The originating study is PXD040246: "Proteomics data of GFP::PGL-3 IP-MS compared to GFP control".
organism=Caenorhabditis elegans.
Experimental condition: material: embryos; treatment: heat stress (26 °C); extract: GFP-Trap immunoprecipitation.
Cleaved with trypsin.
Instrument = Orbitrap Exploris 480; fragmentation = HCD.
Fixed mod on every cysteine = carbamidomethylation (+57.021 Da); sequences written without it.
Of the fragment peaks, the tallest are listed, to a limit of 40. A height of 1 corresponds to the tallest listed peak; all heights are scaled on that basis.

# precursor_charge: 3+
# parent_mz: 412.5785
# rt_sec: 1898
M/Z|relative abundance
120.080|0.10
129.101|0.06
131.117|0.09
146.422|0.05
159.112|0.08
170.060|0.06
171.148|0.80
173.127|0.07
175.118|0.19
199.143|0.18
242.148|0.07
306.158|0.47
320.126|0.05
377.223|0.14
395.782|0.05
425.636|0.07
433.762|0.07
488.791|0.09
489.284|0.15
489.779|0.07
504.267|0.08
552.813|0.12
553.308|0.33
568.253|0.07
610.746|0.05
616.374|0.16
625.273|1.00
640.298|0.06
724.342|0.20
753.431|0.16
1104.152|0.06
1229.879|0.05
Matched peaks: 175.118 = y1+ +R; 616.374 = y5+; 753.431 = y6+ +H; 377.223 = y6++; 433.762 = y7++ +L; 242.148 = b2+ +LQ; 552.813 = y9-H2O++; 553.308 = y9-NH3++
Assignment: LQQLHNLLTR [near certain, 99%]
Modifications: none; Elemental formula: C54H94N18O15; Error: -0.8 ppm; Explained intensity: 24%; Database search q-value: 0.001; Precursor neutral mass: 1234.714 Da